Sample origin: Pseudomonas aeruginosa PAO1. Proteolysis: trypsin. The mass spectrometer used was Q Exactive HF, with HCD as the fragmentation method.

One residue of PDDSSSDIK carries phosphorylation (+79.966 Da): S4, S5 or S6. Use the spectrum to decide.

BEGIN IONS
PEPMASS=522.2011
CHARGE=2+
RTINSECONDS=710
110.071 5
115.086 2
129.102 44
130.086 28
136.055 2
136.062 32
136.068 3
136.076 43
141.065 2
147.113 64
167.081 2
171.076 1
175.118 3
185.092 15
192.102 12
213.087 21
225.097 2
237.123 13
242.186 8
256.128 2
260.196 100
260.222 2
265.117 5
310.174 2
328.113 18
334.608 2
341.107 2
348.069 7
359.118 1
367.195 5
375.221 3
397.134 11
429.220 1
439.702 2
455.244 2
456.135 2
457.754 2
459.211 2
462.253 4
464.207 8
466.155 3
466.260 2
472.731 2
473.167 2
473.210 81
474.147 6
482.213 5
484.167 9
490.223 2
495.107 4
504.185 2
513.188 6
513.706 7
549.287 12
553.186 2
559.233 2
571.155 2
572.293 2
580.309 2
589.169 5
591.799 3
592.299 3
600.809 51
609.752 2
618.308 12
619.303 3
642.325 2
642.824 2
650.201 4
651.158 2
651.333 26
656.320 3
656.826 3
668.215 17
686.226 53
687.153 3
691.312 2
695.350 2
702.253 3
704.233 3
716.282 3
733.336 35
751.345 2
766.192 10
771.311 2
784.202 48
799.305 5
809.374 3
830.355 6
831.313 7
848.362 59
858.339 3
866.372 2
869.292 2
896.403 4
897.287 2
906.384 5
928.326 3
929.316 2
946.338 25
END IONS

What is seen for b4 at 495.107 and y5 at 549.287 fits S4 and does not fit S5. Looking at y4 at 462.253, b4 at 495.107 and y5 at 549.287, the match is with S4, not with S6. Position of the modification: S4. Written out: PDDS(ph)SSDIK.

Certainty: almost certain
Fragment ions: 260.20 is y2, 473.21 is precursor-H3PO4++, 147.11 is y1, 848.36 is y8-H3PO4, 686.23 is b7-H3PO4, 784.20 is b7, 129.10 is y1-H2O, 733.34 is y7-H3PO4, 130.09 is y1-NH3, 946.34 is y8, 213.09 is b2, 328.11 is b3, 185.09 is a2, 618.31 is y6-H3PO4, 549.29 is y5, 397.13 is b4-H3PO4, 766.19 is b7-H2O, 484.17 is b5-H3PO4, 242.19 is y2-H2O, 831.31 is y7, 513.19 is precursor-H2O++, 799.31 is b8-H3PO4, 462.25 is y4, 495.11 is b4, 928.33 is y8-H2O, 375.22 is y3, 716.28 is y6, 869.29 is a8, 929.32 is y8-NH3, 897.29 is b8